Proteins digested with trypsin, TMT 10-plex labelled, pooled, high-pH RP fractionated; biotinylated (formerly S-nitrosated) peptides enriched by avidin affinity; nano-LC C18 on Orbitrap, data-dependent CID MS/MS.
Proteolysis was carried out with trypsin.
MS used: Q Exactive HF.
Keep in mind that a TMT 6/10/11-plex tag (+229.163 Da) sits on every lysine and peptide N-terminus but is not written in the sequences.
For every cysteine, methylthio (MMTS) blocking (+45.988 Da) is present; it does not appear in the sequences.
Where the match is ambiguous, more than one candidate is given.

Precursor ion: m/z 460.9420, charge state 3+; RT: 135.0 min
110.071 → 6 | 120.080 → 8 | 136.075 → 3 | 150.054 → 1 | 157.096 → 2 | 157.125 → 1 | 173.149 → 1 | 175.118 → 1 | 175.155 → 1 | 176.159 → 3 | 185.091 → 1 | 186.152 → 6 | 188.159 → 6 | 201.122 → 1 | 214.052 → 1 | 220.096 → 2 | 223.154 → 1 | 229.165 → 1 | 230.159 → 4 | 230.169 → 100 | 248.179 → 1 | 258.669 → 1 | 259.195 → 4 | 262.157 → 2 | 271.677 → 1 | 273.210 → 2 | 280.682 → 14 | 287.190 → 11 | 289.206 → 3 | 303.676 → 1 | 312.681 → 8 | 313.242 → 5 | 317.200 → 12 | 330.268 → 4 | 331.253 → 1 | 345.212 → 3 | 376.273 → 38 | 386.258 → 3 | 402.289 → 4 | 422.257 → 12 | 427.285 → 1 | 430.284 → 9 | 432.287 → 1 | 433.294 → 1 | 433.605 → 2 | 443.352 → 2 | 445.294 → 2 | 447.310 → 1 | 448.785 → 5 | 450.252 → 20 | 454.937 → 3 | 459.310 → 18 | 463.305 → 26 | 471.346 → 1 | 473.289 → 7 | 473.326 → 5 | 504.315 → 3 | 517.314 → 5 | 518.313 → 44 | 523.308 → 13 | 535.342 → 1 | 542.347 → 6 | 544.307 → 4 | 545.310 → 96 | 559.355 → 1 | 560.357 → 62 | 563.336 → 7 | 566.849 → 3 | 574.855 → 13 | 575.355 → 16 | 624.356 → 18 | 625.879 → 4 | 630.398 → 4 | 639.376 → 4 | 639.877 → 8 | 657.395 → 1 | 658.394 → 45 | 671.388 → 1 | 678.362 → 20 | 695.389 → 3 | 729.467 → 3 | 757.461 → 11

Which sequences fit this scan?
SLDLVTM(+15.99)K (99%)

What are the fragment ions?
ion	m/z
y2-CH4SO++	230.159
intact tag	230.169
y2++	262.157
y3-CH4SO++	280.682
a1+	289.206
y3-H2O++	303.676
y3++	312.681
b1+	317.200
y1+	376.273
a2+	402.289
b2+	430.284
p-H2O+++	454.937
y2-CH4SO+	459.310
a3+	517.314
y2+	523.308
b3+	545.310
y3-CH4SO+	560.357
y3+	624.356
a4+	630.398
b4+	658.394
a5+	729.467
b5+	757.461

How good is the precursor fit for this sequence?
The m/z should be 460.9439 in theory, so the error is -4.2 ppm.

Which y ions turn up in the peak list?
y1, y2 and y3.